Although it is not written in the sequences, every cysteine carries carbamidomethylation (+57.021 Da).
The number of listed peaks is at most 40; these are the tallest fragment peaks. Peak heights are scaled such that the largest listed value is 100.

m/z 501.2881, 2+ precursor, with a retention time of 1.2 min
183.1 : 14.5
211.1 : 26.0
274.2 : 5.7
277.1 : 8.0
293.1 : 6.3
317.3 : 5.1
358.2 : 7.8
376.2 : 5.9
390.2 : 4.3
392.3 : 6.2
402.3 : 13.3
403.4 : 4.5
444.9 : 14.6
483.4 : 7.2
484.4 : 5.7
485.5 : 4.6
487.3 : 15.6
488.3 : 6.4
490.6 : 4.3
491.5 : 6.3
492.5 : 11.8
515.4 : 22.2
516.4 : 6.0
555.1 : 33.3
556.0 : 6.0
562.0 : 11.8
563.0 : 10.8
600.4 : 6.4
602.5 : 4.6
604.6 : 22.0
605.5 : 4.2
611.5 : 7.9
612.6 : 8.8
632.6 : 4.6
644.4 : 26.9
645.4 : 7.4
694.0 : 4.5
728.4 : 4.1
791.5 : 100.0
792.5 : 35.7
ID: (+26)-LAFELQVR (confidence 80%)
Precursor neutral mass: 1000.562 Da
Fragment ions: 183.1 (a2+) | 211.1 (b2+) | 274.2 (y2+) | 358.2 (b3+) | 402.3 (y3+) | 403.4 (y3+ iso1) | 487.3 (b4+) | 488.3 (b4+ iso1) | 492.5 (precursor-H2O++) | 515.4 (y4+) | 516.4 (y4+ iso1) | 600.4 (b5+) | 644.4 (y5+) | 645.4 (y5+ iso1) | 728.4 (b6+) | 791.5 (y6+) | 792.5 (y6+ iso1)

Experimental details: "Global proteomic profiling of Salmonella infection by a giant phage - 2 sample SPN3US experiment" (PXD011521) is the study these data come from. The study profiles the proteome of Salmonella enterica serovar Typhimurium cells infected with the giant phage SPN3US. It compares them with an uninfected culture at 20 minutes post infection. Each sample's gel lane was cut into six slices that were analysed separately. Cleaved with trypsin. Mass spectrometer used: LTQ Orbitrap Velos. Fragment masses are of low resolution, good to about 0.5 m/z.